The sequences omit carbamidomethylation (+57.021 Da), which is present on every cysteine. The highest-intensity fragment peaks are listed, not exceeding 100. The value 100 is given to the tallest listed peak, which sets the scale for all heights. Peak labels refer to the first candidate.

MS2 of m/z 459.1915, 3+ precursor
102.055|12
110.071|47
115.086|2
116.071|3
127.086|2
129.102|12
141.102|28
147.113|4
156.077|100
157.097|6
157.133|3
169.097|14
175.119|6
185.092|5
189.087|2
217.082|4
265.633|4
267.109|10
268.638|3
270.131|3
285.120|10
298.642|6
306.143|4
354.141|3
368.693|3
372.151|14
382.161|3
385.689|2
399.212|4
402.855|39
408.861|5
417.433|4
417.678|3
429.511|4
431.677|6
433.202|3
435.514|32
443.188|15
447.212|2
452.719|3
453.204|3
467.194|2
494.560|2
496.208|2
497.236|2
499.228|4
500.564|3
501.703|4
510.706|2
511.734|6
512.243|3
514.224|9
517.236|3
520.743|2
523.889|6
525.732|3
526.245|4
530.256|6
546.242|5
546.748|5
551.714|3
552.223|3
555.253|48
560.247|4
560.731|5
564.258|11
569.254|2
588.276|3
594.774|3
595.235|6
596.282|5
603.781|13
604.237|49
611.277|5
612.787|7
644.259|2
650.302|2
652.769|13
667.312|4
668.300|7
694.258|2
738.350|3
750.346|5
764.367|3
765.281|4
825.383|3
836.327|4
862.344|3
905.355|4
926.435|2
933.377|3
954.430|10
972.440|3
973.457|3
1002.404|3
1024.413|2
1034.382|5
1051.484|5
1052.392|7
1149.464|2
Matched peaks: immonium E 102.06 | immonium H 110.07 | a2 141.10 | y1 156.08 | internal PS-28 157.10 | b2 169.10 | internal PS 185.09 | internal SE-28 189.09 | internal SE 217.08 | y2-18 267.11 | y2 285.12 | y6(2+) 306.14 | y3-18 354.14 | y3 372.15 | b8(2+) 431.68 | y12(3+) 435.51 | y4 443.19 | y9-98(2+) 447.21 | b9(2+) 467.19 | y9(2+) 496.21 | b11-98(2+) 497.24 | y10-98(2+) 511.73 | y5 514.22 | y10-18(2+) 551.71 | y11-98(2+) 555.25 | y10(2+) 560.73 | y11-18(2+) 595.24 | y12-98(2+) 603.78 | y11(2+) 604.24 | y6 611.28 | y12-17(2+) 644.26 | y12(2+) 652.77 | b7-98 667.31 | y7 668.30 | internal PSERS[+79.9663]G 694.26 | b8-98 764.37 | b8 862.34 | b9 933.38
Peptide call: APSERS[+79.9663]GPAASEH
Assignment confidence: 95%
Runners-up: none found
Formula: C52H83N18O24P
Calculated mass: 1374.5565 Da
Precursor error: -2.8 ppm
Share of listed intensity explained: 64%
Backbone bonds with an ion: 11 of 12
Protein match: Segment polarity protein dishevelled homolog DVL-3 (DVL3, Q92997)
Position in protein: 620-632
Taxon: Homo sapiens
Neutral mass: 1374.553 Da
Cleavage: one end was not made by the enzyme
Stretches of unproven order: R5-S6

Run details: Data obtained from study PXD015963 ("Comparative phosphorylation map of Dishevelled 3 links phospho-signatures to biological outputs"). Sample from Homo sapiens. Conditions of this sample: strain: HEK293T; material: cells, anti-FLAG immunoprecipitate (DVL3 gel band); genotype: FLAG-DVL3 overexpression; treatment: Aurora A co-expression; extract: TiO2 phosphopeptide enrichment. Protein digestion was performed with trypsin. The measurements used LTQ Orbitrap Elite as the mass spectrometer and HCD for fragmentation.